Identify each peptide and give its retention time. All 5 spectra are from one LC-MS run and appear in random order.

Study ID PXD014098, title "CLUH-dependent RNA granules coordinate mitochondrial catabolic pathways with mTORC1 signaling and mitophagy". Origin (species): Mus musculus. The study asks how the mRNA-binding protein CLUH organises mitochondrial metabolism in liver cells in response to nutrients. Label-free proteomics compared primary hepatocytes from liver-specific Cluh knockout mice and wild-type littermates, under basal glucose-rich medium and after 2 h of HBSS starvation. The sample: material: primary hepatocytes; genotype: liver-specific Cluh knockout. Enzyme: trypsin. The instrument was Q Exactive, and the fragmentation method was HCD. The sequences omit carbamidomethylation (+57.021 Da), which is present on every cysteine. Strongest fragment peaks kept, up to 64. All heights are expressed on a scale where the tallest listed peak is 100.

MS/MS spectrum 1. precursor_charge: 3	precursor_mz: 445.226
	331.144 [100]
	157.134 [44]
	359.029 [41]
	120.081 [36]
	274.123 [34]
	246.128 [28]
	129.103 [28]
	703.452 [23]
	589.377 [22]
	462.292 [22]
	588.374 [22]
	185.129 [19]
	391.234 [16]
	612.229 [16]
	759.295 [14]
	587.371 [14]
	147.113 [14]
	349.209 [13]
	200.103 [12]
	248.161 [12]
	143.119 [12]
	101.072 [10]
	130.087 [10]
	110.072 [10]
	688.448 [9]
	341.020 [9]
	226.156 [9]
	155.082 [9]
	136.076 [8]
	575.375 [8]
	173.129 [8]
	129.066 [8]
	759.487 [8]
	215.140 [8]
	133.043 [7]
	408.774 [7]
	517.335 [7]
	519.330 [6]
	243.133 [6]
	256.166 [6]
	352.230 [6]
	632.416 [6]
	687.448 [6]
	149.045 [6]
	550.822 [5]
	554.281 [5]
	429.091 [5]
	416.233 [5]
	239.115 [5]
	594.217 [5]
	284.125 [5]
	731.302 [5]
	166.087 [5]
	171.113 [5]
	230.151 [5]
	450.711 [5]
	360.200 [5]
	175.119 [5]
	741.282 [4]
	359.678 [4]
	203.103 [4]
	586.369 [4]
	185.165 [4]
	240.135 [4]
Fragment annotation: 147.113: y1 | 248.161: y2 | 349.209: y3 | 462.292: y4 | 575.375: y5 | 239.115: b2 | 612.229: b5 | 759.295: b6 | 129.103: y1-H2O | 130.087: y1-NH3 | 230.151: y2-H2O | 594.217: b5-H2O | 741.282: b6-H2O | 731.302: a6 | 110.072: imm(H) | 120.081: imm(F)
Peptide: HTEEDFIITTK
Assignment confidence: firm, 99%
Could also be: n/a
Recorded at 79.6 min

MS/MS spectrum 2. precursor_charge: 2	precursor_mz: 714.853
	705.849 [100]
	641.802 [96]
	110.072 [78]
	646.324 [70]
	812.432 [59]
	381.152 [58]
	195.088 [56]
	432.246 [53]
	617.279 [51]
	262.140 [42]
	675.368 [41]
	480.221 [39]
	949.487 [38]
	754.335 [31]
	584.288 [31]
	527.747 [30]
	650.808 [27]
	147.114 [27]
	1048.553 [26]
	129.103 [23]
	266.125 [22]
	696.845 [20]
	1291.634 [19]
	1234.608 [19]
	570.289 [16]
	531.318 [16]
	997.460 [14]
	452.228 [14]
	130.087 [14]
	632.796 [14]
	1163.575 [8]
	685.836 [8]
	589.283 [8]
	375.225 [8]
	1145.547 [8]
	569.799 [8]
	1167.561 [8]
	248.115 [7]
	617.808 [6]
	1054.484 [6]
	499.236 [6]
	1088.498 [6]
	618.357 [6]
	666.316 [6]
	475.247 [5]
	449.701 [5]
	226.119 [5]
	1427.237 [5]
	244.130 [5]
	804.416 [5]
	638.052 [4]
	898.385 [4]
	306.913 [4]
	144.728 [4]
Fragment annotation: 147.114: y1 | 262.140: y2 | 375.225: y3 | 432.246: y4 | 531.318: y5 | 675.368: y7 | 812.432: y8 | 949.487: y9 | 475.247: y9^2 | 1048.553: y10 | 1163.575: y11 | 1234.608: y12 | 617.808: y12^2 | 1291.634: y13 | 646.324: y13^2 | 195.088: b2 | 266.125: b3 | 381.152: b4 | 480.221: b5 | 617.279: b6 | 754.335: b7 | 898.385: b9 | 449.701: b9^2 | 997.460: b10 | 499.236: b10^2 | 1054.484: b11 | 527.747: b11^2 | 1167.561: b12 | 584.288: b12^2 | 641.802: b13^2 | 129.103: y1-H2O | 130.087: y1-NH3 | 244.130: y2-H2O | 248.115: b3-H2O | 632.796: b13-H2O^2 | 452.228: a5 | 589.283: a6 | 705.849: p-H2O^2 | 110.072: imm(H)
Peptide: HGADVHHGSVGLDK
Assignment confidence: firm, 99%
Could also be: n/a
Recorded at 20.1 min

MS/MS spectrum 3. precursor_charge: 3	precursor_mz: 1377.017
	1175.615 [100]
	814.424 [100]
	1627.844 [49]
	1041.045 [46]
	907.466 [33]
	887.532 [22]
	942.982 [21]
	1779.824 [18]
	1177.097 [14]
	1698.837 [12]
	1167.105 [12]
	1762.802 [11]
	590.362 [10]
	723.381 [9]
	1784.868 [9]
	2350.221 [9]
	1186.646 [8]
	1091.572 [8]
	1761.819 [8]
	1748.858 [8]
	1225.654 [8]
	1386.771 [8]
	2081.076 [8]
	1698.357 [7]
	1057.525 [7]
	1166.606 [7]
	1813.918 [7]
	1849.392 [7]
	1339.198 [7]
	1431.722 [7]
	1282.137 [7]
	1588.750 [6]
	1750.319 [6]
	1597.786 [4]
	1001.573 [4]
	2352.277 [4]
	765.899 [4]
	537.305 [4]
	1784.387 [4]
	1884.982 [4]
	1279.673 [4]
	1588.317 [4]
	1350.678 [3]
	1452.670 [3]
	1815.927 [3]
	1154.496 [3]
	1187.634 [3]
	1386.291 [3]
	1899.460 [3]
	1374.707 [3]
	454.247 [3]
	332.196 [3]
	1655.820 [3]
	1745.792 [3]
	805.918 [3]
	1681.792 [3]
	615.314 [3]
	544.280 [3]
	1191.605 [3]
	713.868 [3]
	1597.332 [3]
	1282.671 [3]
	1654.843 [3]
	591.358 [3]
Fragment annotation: 590.362: y5 | 887.532: y8 | 1001.573: y9 | 1186.646: y11 | 765.899: y14^2 | 1627.844: y15 | 814.424: y15^2 | 1813.918: y16 | 907.466: y16^2 | 1884.982: y17 | 942.982: y17^2 | 2081.076: y19 | 1041.045: y19^2 | 1091.572: y20^2 | 2350.221: y22 | 1175.615: y22^2 | 1339.198: y25^2 | 1374.707: y26^2 | 1431.722: y27^2 | 1597.332: y29^2 | 1654.843: y30^2 | 1698.357: y31^2 | 1748.858: y32^2 | 1784.387: y33^2 | 332.196: b3 | 1154.496: b10 | 1452.670: b13 | 1779.824: b16 | 713.868: y13-NH3^2 | 805.918: y15-NH3^2 | 1166.606: y22-H2O^2 | 1167.105: y22-NH3^2 | 1588.317: y29-H2O^2 | 544.280: b5-H2O | 615.314: b6-H2O | 1761.819: b16-H2O | 1762.802: b16-NH3 | 454.247: int. PVAW | 537.305: int. PATPVA
Peptide: LFATEATSDW[+31.9898]LNANNVPATPVAWPSQEGQNPSLSSIRK
Assignment confidence: good, 90%
Could also be: n/a
Recorded at 177.3 min

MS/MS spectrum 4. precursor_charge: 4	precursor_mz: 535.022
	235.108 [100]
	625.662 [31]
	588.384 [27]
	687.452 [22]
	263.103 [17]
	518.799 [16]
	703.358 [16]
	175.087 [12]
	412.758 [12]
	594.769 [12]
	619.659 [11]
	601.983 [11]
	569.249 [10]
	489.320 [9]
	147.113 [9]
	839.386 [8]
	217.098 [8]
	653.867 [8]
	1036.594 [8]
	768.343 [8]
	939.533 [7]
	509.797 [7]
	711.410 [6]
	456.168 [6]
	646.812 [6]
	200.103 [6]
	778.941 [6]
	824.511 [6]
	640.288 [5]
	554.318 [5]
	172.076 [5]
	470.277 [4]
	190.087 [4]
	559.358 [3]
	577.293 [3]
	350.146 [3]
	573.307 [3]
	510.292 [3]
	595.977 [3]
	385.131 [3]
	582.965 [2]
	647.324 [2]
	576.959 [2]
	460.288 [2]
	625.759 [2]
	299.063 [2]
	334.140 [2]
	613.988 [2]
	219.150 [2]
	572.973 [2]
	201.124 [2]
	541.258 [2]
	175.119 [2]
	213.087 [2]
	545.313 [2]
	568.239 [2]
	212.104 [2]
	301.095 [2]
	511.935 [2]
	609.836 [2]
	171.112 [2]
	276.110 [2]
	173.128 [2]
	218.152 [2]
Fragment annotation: 147.113: y1 | 489.320: y4 | 588.384: y5 | 687.452: y6 | 824.511: y7 | 412.758: y7^2 | 939.533: y8 | 470.277: y8^2 | 1036.594: y9 | 518.799: y9^2 | 554.318: y10^2 | 653.867: y12^2 | 778.941: y14^2 | 572.973: y15^3 | 601.983: y16^3 | 625.662: y17^3 | 263.103: b2 | 334.140: b3 | 509.797: y9-H2O^2 | 510.292: y9-NH3^2 | 545.313: y10-H2O^2 | 609.836: y11-NH3^2 | 235.108: a2 | 200.103: int. AQ | 213.087: int. PN[+0.9840] | 350.146: int. PN[+0.9840]H | 385.131: int. SCH | 456.168: int. ASCH | 573.307: y15^3 13C
Peptide: DFASCHLAQAPN[+0.9840]HVVVSRK
Assignment confidence: firm, 99%
Could also be: n/a
Recorded at 74.9 min

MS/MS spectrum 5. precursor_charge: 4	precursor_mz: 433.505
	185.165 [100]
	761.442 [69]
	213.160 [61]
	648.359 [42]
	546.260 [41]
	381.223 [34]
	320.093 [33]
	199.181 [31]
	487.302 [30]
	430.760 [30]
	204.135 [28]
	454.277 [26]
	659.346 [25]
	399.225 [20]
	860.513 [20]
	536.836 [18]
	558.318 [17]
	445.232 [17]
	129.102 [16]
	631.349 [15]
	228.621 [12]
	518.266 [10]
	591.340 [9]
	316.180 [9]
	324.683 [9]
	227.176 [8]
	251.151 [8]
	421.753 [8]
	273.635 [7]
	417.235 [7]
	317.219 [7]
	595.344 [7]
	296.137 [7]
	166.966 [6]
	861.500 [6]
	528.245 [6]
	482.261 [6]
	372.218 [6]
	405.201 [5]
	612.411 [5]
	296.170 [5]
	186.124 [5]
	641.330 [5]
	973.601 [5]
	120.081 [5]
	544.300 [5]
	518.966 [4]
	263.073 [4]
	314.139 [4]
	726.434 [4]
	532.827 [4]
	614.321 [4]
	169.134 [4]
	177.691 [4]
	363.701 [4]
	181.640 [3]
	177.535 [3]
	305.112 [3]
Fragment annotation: 204.135: y2 | 317.219: y3 | 454.277: y4 | 591.340: y5 | 296.170: y5^2 | 648.359: y6 | 324.683: y6^2 | 761.442: y7 | 381.223: y7^2 | 860.513: y8 | 430.760: y8^2 | 973.601: y9 | 487.302: y9^2 | 536.836: y10^2 | 227.176: b2 | 399.225: b4 | 546.260: b5 | 659.346: b6 | 129.102: y1-H2O | 186.124: y2-H2O | 482.261: b5-CH4SO | 528.245: b5-H2O | 595.344: b6-CH4SO | 641.330: b6-H2O | 199.181: a2 | 518.266: a5 | 631.349: a6 | 185.165: int. IV-CO | 213.160: int. IV | 251.151: int. HL | 263.073: int. N[+0.9840]M[+15.9949] | 320.093: int. GN[+0.9840]M[+15.9949] | 445.232: int. LGHH
Peptide: LLGN[+0.9840]M[+15.9949]IVIVLGHHLGK
Assignment confidence: good, 95%
Could also be: n/a
Recorded at 165.3 min